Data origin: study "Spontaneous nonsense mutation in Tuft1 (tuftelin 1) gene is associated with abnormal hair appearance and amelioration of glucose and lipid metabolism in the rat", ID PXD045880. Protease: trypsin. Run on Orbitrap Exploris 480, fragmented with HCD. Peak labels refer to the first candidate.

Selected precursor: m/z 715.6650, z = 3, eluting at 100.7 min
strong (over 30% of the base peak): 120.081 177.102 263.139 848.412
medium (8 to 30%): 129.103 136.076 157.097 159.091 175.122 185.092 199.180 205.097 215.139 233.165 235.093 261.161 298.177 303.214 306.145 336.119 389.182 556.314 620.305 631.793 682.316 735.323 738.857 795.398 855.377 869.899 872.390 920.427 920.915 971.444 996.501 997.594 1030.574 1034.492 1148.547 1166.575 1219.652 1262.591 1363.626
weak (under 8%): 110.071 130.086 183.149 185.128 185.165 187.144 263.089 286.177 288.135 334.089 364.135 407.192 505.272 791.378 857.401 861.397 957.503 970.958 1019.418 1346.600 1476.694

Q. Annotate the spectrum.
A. 175.122 y1 +R; 303.214 y2 +K; 505.272 y4 +SD; 620.305 y5 +D; 735.323 y6 +D; 848.412 y7 +L; 1034.492 y8 +W; 631.793 y10++ +NN; 1363.626 y11 +T; 682.316 y11++; 738.857 y12++ +I; 795.398 y13++ +I; 869.899 y14++ +C[Methylthio]; 920.427 y15++ +T; 205.097 b2 +GF; 306.145 b3 +T; 407.192 b4 +T; 1346.600 y11-NH3; 288.135 b3-H2O; 389.182 b4-H2O; 177.102 a2; 187.144 IT-CO internal; 215.139 IT internal; 235.093 C[Methylthio]I-CO internal; 263.089 C[Methylthio]I internal; 364.135 TC[Methylthio]I internal; 120.081 F immonium; 159.091 W immonium

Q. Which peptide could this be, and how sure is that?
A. GFTTC[Methylthio]IITNNWLDDSDKR
Probability correct: 0.99